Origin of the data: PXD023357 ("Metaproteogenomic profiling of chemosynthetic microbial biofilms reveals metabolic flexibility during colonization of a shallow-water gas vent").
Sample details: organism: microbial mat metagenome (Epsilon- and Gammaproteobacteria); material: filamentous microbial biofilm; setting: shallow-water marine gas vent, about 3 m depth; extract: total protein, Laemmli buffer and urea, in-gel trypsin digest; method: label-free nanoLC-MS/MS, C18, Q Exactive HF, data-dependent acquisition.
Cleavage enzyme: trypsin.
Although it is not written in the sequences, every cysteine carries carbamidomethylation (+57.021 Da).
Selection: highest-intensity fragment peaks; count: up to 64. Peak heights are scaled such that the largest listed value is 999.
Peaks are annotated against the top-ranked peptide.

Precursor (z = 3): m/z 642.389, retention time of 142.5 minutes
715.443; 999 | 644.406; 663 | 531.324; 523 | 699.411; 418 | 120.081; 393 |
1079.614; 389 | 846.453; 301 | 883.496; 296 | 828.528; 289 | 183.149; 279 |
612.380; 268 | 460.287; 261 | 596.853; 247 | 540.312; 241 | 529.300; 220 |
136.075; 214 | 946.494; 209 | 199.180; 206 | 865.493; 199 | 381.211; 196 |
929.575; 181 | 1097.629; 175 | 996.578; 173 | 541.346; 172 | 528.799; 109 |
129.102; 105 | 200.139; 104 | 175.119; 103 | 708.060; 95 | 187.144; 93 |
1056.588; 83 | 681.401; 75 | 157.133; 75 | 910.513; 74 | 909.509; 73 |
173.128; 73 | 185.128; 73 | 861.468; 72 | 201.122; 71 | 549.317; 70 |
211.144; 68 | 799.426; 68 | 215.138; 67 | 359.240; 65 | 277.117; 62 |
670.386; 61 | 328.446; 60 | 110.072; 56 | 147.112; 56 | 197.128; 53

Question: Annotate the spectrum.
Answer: {"175.12": "y1", "359.24": "y3", "460.29": "y4", "531.32": "y5", "644.41": "y6", "715.44": "y7", "828.53": "y8", "929.58": "y9", "612.38": "b5", "699.41": "b6", "883.50": "b8", "996.58": "b9", "1097.63": "b10", "549.32": "b10^2+", "681.40": "b6-18", "865.49": "b8-18", "1079.61": "b10-18", "540.31": "b10-18^2+", "596.85": "b11-18^2+", "157.13": "internal-IA-28", "173.13": "internal-LS-28", "185.13": "internal-IA", "187.14": "internal-TL-28", "197.13": "internal-TL-18", "201.12": "internal-LS", "215.14": "internal-TL"}

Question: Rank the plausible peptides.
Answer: {"RIQTLSPSLTIAIATLAR": 0.99}

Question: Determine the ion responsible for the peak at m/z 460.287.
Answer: At m/z 460.287: y4, corresponding to the last 4 residues (TLAR), charge 1+.

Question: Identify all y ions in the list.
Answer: y1, y3, y4, y5, y6, y7, y8 and y9.

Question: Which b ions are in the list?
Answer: b5, b6, b8, b9 and b10.